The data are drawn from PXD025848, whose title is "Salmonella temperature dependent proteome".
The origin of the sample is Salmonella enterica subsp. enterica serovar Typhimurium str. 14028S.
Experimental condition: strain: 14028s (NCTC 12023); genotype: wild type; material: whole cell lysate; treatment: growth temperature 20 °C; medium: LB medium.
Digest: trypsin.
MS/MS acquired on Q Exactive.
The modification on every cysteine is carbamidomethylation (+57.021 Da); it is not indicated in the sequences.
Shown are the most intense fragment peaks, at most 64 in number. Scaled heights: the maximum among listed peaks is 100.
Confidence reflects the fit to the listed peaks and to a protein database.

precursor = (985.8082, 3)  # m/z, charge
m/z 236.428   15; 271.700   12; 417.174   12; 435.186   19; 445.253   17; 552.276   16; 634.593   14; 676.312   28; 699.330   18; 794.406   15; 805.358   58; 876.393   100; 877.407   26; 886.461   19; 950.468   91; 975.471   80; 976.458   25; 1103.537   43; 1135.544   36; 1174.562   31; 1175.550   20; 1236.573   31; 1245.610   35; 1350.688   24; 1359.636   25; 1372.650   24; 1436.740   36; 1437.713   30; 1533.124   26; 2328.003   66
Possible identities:
1) TNPVSAEILWQGNDANAAQVAEACQAAR: low
2) TNPVSAEIIWQGNDANAAQVAEACQAAR: low
I/L variants: identical fragment masses.
Measured neutral mass: 2954.403 Da
Fragment assignments for the first candidate: y4 (445.253) | y10++ (552.276) | y6 (676.312) | b7 (699.330) | b8-H2O (794.406) | y7 (805.358) | y8 (876.393) | y9 (975.471) | y10 (1103.537) | y11 (1174.562) | y12 (1245.610) | y13 (1359.636)